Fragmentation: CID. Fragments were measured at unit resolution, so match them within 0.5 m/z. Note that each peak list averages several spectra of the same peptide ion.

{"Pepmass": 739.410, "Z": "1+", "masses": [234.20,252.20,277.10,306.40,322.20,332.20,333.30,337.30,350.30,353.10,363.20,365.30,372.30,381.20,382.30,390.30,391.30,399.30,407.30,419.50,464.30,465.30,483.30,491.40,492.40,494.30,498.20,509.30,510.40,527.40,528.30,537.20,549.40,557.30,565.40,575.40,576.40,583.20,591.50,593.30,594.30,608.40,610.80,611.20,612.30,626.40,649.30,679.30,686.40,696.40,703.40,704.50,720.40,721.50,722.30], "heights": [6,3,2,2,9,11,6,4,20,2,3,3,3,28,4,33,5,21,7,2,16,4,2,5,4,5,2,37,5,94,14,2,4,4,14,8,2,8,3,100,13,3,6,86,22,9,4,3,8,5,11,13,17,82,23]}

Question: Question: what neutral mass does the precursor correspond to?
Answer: From (m/z − 1.00728) × 1 we get 738.403 Da.

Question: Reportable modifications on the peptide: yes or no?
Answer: No.

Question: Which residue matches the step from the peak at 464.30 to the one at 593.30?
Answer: The match is glutamate (E): gap 129.00, residue mass 129.04.

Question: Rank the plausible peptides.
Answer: IVHGGEK
ID confidence: very strong

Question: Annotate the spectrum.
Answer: 390.30 is y(4), 527.40 is y(5), 626.40 is y(6), 350.30 is b(3), 464.30 is b(5), 593.30 is b(6), 509.30 is y(5)-H2O, 575.40 is b(6)-H2O, 322.20 is a(3), 565.40 is a(6), 721.50 is precursor-H2O, 391.30 is y(4) isotope, 465.30 is b(5) isotope, 510.40 is y(5)-H2O isotope, 528.30 is y(5) isotope, 594.30 is b(6) isotope